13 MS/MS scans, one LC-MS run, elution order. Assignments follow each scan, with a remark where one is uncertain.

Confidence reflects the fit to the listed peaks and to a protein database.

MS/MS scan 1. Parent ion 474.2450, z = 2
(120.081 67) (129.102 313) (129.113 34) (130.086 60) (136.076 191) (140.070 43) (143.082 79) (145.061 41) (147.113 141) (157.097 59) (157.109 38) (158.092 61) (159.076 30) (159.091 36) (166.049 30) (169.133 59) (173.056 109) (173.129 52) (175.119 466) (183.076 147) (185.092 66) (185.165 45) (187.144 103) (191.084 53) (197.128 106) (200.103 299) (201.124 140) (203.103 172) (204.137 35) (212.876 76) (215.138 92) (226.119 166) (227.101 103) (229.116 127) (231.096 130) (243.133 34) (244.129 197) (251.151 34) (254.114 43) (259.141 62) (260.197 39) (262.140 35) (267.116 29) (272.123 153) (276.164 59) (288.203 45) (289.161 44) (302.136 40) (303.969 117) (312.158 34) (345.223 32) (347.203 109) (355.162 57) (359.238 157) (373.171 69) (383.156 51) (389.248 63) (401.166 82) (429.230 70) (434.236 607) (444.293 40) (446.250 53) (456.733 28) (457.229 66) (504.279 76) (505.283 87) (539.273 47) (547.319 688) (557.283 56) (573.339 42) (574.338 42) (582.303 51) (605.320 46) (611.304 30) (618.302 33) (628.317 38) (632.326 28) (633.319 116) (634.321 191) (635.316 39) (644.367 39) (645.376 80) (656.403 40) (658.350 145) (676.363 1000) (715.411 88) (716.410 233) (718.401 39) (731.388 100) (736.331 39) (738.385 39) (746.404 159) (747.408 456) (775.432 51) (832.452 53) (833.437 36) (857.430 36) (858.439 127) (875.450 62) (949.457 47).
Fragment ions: 129.113 R immonium; 145.061 a2; 157.109 y1-H2O; 158.092 y1-NH3; 173.056 b2; 175.119 y1; 244.129 a3; 254.114 b3-H2O; 259.141 y2-NH3; 272.123 b3; 276.164 y2; 347.203 y3; 373.171 a4; 383.156 b4-H2O; 401.166 b4; 434.236 y4; 547.319 y5; 658.350 y6-H2O; 676.363 y6; 775.432 y7; 832.452 y8
Proposed peptide: N(+0.98)GVELSATR [very high]

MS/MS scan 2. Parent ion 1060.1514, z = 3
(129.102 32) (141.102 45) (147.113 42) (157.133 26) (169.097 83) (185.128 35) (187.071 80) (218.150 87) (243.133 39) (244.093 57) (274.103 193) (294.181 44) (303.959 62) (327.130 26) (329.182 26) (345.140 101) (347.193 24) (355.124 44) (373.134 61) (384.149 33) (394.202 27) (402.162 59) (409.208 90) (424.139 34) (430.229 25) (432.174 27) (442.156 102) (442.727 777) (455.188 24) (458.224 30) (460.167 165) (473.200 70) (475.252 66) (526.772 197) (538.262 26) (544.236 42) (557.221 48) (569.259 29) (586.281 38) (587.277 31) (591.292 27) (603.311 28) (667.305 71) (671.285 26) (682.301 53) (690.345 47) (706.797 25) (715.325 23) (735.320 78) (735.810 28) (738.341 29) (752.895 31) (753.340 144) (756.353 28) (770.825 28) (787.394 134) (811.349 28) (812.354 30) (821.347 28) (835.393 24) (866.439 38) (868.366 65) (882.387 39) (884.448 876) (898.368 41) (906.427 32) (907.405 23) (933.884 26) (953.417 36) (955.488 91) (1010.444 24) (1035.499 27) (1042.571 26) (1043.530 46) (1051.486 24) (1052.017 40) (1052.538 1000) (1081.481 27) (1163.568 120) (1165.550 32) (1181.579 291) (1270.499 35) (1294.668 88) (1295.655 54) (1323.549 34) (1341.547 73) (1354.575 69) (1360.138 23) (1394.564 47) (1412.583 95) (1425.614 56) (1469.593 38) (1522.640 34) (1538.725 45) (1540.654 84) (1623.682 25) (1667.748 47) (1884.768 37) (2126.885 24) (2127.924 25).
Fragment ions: 129.102 y1-H2O; 141.102 int. PA-CO; 147.113 y1; 157.133 int. AI-CO; 169.097 int. PA; 185.128 int. AI; 187.071 b2; 218.150 y2; 243.133 int. IE; 244.093 b3; 274.103 int. GES; 294.181 int. PPV; 329.182 y3-H2O; 345.140 a4; 347.193 y3; 355.124 b4-H2O; 373.134 b4; 394.202 y8(2+); 409.208 int. PPVN(+0.98); 432.174 a5; 442.156 b5-H2O; 442.727 y9(2+); 458.224 y5-NH3; 460.167 b5; 475.252 y5; 526.772 y11(2+); 538.262 int. PPSQGA; 557.221 b6; 586.281 y6-NH3; 591.292 y12(2+); 603.311 y6; 690.345 y7; 753.340 b8; 787.394 y8; 866.439 y9-H2O; 868.366 b9; 884.448 y9; 955.488 y10; 1035.499 y11-NH3; 1052.538 y11; 1163.568 y12-H2O; 1181.579 y12; 1270.499 b13; 1294.668 y13; 1341.547 b14; 1360.138 y29(2+); 1394.564 b15-H2O; 1412.583 b15; 1469.593 b16; 1522.640 b17-H2O; 1540.654 b17; 1623.682 b18-H2O; 1884.768 b21; 2126.885 b23
Proposed peptide: GEGESPPVN(+0.98)GTDEAAGATGDAIEPAPPSQGAEAK [very high]

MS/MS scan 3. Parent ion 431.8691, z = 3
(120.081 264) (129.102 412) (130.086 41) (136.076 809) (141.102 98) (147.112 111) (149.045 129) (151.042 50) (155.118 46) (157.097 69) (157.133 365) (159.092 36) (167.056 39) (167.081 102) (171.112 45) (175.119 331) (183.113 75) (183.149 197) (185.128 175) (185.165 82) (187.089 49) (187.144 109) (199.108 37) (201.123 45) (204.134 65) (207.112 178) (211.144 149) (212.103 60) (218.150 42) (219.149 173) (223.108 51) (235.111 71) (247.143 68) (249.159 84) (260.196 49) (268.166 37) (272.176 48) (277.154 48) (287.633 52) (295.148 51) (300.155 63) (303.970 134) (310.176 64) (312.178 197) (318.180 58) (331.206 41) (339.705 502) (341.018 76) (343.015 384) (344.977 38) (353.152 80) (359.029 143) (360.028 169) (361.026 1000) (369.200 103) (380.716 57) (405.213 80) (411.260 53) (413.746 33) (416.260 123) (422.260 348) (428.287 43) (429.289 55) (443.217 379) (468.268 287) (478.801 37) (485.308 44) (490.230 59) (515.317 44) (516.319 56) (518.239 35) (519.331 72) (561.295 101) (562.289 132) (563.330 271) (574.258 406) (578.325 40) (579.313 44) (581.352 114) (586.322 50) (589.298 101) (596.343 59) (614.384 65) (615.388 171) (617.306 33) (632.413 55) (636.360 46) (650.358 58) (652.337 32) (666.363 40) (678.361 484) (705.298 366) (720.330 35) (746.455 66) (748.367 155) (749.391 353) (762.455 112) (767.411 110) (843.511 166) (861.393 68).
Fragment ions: 136.076 Y immonium; 175.119 y1; 223.108 a2; 287.633 y4(2+); 295.148 y2-NH3; 312.178 y2; 353.152 y5(2+); 443.217 y3; 490.230 b5; 574.258 y4; 589.298 b6; 705.298 y5; 861.393 y7
Proposed peptide: SYT(-18.01)VGVMMMHR [low]; else S(-18.01)YTVGVMMMHR [very low]

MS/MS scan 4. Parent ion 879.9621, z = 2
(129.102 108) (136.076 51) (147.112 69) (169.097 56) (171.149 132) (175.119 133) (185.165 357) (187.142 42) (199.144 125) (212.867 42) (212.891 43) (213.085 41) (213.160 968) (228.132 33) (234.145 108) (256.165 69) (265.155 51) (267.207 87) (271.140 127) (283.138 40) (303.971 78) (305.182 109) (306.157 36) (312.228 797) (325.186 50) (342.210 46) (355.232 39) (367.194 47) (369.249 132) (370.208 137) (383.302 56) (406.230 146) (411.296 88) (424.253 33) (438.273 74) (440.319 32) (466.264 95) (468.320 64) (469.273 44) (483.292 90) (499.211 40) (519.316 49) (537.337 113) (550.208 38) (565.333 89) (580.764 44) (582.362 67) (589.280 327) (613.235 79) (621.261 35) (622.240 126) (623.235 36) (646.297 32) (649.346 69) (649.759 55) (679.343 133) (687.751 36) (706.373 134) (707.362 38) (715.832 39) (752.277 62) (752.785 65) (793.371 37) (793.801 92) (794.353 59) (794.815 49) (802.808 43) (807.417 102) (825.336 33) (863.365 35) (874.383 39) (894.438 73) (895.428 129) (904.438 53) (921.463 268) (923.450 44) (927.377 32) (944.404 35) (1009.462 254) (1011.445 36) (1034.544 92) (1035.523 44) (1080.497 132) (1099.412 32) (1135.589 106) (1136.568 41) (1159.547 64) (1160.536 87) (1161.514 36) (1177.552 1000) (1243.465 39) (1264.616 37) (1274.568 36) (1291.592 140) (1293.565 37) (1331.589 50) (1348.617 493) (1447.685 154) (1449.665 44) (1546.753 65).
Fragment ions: 129.102 y1-H2O; 147.112 y1; 169.097 int. PA; 171.149 int. VV-CO; 185.165 a2; 199.144 int. VV; 213.160 b2; 234.145 y2; 256.165 int. VVG; 271.140 int. VGN; 283.138 int. NPA; 305.182 y3; 312.228 b3; 369.249 int. IVVG; 370.208 int. VVGN; 383.302 a4; 406.230 y4; 411.296 b4; 468.320 b5; 499.211 int. PAN(+0.98)TN; 519.316 y5; 565.333 b6-NH3; 580.764 y11-NH3(2+); 582.362 b6; 589.280 y11(2+); 646.297 y12(2+); 679.343 y6; 715.832 y14-NH3(2+); 894.438 y8; 1009.462 y9; 1080.497 y10; 1159.547 y11-H2O; 1177.552 y11; 1274.568 y12-NH3; 1291.592 y12; 1331.589 y13-NH3; 1348.617 y13; 1447.685 y14; 1546.753 y15
Proposed peptide: VIVVGNPAN(+0.98)TNC(+57.02)LTASK [low]; else VIVVGNPANTN(+0.98)C(+57.02)LTASK [low]

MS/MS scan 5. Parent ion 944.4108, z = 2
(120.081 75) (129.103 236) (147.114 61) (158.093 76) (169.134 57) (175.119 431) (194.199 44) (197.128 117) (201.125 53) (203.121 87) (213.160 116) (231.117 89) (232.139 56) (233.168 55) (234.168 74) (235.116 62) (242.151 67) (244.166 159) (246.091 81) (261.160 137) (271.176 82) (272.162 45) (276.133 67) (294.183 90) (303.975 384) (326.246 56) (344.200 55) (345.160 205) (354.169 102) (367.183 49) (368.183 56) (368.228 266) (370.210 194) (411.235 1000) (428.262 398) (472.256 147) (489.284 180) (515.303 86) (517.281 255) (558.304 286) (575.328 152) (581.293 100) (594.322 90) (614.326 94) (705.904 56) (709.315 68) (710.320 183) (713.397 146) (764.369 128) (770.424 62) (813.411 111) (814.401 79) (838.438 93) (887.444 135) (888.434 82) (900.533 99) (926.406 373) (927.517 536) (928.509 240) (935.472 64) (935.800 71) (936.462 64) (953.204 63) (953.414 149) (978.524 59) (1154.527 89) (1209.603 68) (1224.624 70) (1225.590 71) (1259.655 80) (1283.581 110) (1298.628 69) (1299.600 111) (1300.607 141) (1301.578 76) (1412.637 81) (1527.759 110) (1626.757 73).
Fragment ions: 120.081 F immonium; 129.103 y1-H2O; 147.114 y1; 203.121 a2; 231.117 b2; 294.183 y2; 345.160 b3; 581.293 y5; 764.369 y7-NH3; 838.438 y8; 1154.527 y11; 1283.581 y12; 1412.637 y13
Proposed peptide: VMNMEESNN(+0.98)GSLSAEFK [moderate]; else VMNMEESN(+0.98)NGSLSAEFK [very low]

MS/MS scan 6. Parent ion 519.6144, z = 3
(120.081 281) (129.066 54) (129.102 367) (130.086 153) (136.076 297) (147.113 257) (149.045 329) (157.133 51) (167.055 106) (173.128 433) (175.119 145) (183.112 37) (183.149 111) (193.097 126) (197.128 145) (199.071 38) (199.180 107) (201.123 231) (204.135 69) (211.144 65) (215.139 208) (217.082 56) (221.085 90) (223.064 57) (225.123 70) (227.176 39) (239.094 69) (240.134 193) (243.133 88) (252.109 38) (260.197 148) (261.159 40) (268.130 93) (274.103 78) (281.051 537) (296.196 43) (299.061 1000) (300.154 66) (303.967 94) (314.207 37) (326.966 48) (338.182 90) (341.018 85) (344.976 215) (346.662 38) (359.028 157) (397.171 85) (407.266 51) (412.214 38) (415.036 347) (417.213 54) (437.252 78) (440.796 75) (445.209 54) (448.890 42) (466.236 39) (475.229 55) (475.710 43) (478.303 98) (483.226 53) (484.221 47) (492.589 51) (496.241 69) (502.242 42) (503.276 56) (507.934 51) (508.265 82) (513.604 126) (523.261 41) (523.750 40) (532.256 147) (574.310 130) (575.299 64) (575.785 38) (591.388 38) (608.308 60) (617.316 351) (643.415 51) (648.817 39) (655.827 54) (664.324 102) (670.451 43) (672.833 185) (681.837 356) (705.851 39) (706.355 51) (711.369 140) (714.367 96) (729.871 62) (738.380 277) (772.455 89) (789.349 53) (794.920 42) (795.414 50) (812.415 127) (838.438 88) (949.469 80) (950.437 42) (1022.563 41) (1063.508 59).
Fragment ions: 120.081 F immonium; 129.102 y1-H2O; 130.086 y1-NH3; 147.113 y1; 173.128 a2; 183.112 b2-H2O; 201.123 b2; 204.135 y3(2+); 296.196 b3-H2O; 314.207 b3; 407.266 y3; 478.303 y4; 513.604 precursor-H2O(3+); 575.785 b11(2+)
Proposed peptide: VTLSEGPHHVALFK + a sodium ion in place of a proton (+21.982 Da) (site open) [low]

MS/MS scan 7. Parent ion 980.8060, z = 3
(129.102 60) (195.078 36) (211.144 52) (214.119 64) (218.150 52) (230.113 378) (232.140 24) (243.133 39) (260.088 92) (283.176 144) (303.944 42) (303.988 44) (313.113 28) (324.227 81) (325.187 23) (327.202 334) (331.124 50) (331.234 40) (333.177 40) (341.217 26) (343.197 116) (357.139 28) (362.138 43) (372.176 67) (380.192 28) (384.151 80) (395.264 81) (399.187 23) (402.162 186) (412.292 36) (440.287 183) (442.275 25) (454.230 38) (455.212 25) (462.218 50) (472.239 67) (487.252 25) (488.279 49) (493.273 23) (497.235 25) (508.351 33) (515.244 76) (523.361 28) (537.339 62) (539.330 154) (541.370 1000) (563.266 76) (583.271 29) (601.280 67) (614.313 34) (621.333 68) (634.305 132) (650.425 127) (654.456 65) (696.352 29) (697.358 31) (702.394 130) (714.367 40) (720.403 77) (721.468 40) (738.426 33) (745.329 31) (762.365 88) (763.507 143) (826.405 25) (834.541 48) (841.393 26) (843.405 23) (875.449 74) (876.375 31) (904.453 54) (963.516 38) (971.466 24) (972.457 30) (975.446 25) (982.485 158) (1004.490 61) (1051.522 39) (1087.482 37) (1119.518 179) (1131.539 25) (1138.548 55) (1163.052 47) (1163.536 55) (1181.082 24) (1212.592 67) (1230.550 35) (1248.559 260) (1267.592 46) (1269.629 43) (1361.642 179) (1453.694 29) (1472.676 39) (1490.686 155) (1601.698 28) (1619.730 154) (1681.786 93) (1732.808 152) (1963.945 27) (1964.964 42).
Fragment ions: none made
Proposed peptide: none found

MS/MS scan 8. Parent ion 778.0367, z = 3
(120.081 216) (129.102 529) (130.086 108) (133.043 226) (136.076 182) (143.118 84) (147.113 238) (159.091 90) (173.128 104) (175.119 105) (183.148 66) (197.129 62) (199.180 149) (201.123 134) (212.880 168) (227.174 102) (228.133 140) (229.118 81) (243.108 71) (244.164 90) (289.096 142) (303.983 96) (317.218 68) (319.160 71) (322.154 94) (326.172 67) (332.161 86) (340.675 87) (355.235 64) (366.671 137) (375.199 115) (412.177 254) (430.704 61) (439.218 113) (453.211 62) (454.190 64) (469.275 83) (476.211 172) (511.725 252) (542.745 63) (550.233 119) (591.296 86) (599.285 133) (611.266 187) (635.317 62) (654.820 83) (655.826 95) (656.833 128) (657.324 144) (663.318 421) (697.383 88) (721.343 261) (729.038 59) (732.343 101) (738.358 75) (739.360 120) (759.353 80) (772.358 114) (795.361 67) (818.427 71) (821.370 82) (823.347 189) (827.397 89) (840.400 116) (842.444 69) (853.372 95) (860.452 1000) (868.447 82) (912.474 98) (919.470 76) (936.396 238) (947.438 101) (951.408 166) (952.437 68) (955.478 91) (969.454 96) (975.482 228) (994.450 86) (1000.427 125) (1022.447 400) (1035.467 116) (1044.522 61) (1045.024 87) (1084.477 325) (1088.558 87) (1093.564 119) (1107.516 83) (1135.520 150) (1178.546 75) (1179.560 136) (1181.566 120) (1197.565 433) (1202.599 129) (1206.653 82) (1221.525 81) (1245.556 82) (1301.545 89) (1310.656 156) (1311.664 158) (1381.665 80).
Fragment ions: 129.102 y1-H2O; 130.086 y1-NH3; 133.043 C(cam) immonium; 136.076 Y immonium; 147.113 y1; 439.218 y3; 542.745 y9(2+); 550.233 b5; 599.285 y10(2+); 611.266 y5; 635.317 a6; 655.826 y11(2+); 663.318 b6; 721.343 y6-H2O; 739.360 y6; 759.353 b7-CH4SO; 772.358 precursor-NH3(3+); 823.347 b7; 840.400 y7; 947.438 b17(2+); 951.408 b8; 952.437 y8-NH3; 969.454 y8; 994.450 a9; 1022.447 b9; 1084.477 y9; 1135.520 b10; 1179.560 y10-H2O; 1197.565 y10; 1310.656 y11; 1311.664 y11 iso1
Proposed peptide: M(+15.99)YGIS(-18.01)LC(+57.02)QAILDETKGDYEK [high]

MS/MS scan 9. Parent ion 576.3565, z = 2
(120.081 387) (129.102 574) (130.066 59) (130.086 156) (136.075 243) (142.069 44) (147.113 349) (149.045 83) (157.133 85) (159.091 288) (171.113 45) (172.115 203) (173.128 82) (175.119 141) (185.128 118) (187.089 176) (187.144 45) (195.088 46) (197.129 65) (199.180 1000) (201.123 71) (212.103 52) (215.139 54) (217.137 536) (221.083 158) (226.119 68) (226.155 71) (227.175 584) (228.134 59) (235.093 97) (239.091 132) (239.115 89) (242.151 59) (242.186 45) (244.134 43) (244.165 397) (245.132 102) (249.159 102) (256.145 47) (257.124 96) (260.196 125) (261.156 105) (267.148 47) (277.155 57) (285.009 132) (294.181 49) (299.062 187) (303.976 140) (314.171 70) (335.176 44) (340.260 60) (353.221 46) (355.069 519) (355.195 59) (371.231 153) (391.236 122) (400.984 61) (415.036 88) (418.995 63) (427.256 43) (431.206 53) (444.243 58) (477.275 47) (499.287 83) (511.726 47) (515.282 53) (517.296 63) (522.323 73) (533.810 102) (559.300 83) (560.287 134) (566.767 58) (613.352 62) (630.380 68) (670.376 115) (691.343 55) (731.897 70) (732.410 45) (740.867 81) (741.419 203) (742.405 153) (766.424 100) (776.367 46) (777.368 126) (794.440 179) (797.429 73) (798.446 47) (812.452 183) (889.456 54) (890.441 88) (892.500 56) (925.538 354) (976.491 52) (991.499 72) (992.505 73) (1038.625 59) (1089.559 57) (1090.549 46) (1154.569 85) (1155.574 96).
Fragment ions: 129.102 y1-H2O; 130.086 y1-NH3; 147.113 y1; 199.180 a2; 227.175 b2; 242.186 y2-H2O; 260.196 y2; 340.260 b3; 371.231 y3-NH3; 499.287 y4-H2O; 517.296 y4; 522.323 b5; 613.352 y5-NH3; 630.380 y5; 741.419 y6; 794.440 y7-H2O; 812.452 y7; 892.500 b8; 925.538 y8; 1038.625 y9
Proposed peptide: ILLAE(-18.01)LEQLK [high]

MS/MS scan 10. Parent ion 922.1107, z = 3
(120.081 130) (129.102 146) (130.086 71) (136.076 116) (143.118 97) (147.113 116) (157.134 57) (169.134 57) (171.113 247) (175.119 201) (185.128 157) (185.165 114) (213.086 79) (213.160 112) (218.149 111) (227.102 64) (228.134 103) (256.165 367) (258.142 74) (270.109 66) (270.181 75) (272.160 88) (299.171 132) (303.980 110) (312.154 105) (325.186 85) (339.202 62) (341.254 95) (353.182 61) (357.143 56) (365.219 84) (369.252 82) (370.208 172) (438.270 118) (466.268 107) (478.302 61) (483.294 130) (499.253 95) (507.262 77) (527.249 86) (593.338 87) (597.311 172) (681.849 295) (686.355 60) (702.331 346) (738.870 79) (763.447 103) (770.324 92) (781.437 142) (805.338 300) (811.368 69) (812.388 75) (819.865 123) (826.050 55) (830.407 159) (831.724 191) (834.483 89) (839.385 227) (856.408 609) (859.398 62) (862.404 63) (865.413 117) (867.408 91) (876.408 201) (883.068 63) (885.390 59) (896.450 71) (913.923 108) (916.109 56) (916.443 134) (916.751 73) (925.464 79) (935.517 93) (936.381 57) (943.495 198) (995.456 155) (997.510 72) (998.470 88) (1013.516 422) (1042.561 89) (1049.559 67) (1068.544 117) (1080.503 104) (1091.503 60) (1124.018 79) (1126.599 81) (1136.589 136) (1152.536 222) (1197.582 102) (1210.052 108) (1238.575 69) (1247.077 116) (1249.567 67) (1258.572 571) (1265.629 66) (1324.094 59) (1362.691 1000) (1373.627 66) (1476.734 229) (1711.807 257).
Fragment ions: 129.102 y1-H2O; 130.086 y1-NH3; 143.118 a2; 147.113 y1; 171.113 b2; 218.149 y2; 272.160 b3; 312.154 int. PVD; 507.262 y9(2+); 702.331 y6; 770.324 b14(2+); 819.865 b15(2+); 831.724 y22(3+); 839.385 y15-H2O(2+); 867.408 b16-H2O(2+); 876.408 b16(2+); 916.109 precursor-H2O(3+); 916.443 precursor-NH3(3+); 998.470 y18(2+); 1013.516 y9; 1091.503 y19(2+); 1126.599 y10; 1238.575 y22-NH3(2+); 1247.077 y22(2+)
Proposed peptide: VATPVDWKDGDSVMVLPTIPEEEAK with a calcium ion in place of two protons (+37.947 Da) (unlocalised) [low]

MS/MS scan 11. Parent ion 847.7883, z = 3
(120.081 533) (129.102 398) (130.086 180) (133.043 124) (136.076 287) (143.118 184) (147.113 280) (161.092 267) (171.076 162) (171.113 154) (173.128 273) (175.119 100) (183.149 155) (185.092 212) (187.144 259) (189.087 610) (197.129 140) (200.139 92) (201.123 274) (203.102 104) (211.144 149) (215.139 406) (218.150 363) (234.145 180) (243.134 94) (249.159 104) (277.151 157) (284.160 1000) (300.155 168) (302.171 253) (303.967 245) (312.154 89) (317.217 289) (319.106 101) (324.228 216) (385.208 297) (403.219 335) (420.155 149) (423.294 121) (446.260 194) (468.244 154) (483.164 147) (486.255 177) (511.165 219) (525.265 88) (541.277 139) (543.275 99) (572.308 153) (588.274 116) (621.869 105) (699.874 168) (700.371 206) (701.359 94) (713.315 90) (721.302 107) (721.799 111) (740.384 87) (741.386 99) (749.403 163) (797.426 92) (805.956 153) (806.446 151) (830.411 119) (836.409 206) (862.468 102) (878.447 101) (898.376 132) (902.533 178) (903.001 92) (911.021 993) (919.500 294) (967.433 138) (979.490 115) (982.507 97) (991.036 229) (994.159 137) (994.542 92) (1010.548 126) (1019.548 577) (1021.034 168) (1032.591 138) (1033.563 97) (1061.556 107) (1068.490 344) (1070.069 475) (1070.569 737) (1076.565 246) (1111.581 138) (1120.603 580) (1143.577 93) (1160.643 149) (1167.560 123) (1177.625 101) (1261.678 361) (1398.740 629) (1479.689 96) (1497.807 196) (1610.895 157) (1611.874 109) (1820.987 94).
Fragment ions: 173.128 a2; 175.119 y1; 201.123 b2; 284.160 b3-H2O; 302.171 b3; 699.874 y11(2+); 700.371 y11(2+) iso1; 741.386 y6; 1070.069 b19-H2O(2+); 1070.569 b19-NH3(2+); 1111.581 y19-H2O(2+); 1120.603 y19(2+); 1143.577 b11; 1261.678 y10; 1398.740 y11
Proposed peptide: LSTDDLNSLIAHAHRRIDQLN(-17.03)R [very low]; else LSTDDLNSLIAHAHRRIDQ(-17.03)LNR [very low]

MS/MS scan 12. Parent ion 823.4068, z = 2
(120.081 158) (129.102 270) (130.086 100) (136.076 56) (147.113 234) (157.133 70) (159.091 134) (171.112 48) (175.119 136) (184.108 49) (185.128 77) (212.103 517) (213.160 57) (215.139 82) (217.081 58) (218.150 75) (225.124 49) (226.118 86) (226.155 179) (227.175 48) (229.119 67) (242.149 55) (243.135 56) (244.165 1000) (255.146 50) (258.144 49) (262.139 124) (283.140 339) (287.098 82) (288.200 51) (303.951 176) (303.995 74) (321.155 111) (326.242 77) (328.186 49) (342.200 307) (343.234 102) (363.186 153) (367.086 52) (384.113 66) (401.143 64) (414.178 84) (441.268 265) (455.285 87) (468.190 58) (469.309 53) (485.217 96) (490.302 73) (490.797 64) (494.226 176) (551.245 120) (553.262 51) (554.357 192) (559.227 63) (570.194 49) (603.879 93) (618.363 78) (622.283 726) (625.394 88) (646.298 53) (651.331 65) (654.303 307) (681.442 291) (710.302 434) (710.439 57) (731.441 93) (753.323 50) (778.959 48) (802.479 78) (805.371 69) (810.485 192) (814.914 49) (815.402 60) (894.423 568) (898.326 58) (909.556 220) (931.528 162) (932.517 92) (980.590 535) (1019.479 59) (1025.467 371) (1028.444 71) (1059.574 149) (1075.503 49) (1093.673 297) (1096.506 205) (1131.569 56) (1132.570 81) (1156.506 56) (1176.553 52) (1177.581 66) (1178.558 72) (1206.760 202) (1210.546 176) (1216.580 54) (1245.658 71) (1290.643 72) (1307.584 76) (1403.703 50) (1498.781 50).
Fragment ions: 120.081 F immonium; 129.102 y1-H2O; 130.086 y1-NH3; 147.113 y1; 159.091 W immonium; 226.155 y2-H2O; 244.165 y2; 287.098 b3; 343.234 y3; 384.113 b4-NH3; 401.143 b4; 490.302 y4; 570.194 b5-NH3; 618.363 y5; 731.441 y6; 802.479 y7; 898.326 b8-NH3; 931.528 y8; 1028.444 b9; 1059.574 y9; 1156.506 b10; 1245.658 y10
Proposed peptide: NN(+0.98)GNWQEALQFVPK [high]

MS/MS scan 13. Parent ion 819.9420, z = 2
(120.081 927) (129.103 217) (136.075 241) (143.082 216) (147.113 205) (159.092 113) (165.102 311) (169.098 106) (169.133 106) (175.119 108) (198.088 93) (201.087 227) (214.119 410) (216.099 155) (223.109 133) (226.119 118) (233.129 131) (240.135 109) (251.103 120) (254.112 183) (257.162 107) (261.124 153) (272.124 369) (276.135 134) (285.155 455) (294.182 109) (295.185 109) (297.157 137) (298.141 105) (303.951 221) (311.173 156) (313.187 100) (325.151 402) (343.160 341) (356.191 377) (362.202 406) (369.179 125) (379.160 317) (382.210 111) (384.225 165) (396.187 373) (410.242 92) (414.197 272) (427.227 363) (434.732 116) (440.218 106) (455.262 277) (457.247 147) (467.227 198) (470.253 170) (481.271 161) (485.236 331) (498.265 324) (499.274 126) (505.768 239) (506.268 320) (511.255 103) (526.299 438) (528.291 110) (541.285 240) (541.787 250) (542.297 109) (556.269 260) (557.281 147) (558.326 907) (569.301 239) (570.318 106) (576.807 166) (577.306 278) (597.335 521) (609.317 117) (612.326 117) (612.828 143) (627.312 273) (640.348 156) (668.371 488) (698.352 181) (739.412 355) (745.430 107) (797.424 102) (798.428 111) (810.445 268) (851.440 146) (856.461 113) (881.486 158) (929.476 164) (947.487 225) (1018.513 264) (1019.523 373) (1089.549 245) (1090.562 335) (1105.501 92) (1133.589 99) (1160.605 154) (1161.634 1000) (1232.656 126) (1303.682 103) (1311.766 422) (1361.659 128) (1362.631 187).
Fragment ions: none made
Proposed peptide: not identified

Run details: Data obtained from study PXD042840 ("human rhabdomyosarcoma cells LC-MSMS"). Species sampled: Homo sapiens. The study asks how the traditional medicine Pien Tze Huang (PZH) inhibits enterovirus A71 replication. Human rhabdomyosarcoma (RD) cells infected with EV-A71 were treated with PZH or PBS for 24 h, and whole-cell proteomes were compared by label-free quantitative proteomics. Experimental condition: strain: RD cell line; EV-A71 strain H; material: cells; medium: DMEM with 2% FBS; treatment: EV-A71 infection + vehicle (PBS); dose: MOI 0.01; time: 24 h. The digestion used trypsin. Instrument = Q Exactive HF; fragmentation = HCD.